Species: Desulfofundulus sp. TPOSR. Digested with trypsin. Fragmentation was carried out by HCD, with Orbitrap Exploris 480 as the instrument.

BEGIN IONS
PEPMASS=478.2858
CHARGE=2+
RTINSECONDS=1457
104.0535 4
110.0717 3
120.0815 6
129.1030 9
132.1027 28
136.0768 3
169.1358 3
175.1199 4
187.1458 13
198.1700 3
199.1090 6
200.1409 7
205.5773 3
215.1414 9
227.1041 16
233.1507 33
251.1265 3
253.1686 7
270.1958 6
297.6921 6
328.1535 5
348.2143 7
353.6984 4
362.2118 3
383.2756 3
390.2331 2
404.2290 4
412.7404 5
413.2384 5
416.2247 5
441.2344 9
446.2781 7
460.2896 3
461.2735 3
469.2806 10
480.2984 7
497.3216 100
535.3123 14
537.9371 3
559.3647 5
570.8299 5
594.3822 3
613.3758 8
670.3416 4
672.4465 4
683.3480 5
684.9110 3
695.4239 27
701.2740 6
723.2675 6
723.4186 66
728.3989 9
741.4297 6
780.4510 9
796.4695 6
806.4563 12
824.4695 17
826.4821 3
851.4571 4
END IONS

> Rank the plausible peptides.
IRINPETL - secure

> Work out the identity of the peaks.
y(1) 132.1027
int. PE-CO 199.1090
y(2)-H2O 215.1414
int. PE 227.1041
y(2) 233.1507
b(2)-NH3 253.1686
b(2) 270.1958
b(5)++ 297.6921
int. PET 328.1535
b(6)-NH3++ 353.6984
b(6)++ 362.2118
b(3) 383.2756
b(7)-NH3++ 404.2290
b(7)++ 412.7404
y(4)-H2O 441.2344
precursor-H2O++ 469.2806
b(4)-NH3 480.2984
b(4) 497.3216
b(5) 594.3822
a(6) 695.4239
b(6) 723.4186
a(7) 796.4695
b(7)-H2O 806.4563
b(7) 824.4695

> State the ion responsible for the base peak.
The peak at m/z 497.3216 is the ion b(4), which here means the first 4 residues (IRIN), charge 1+.

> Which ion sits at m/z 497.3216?
The signal at m/z 497.3216 corresponds to b(4), namely the first 4 residues (IRIN), charge 1+.

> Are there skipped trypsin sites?
After R2; 1 in total.

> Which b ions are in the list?
b2, b3, b4, b5, b6 and b7.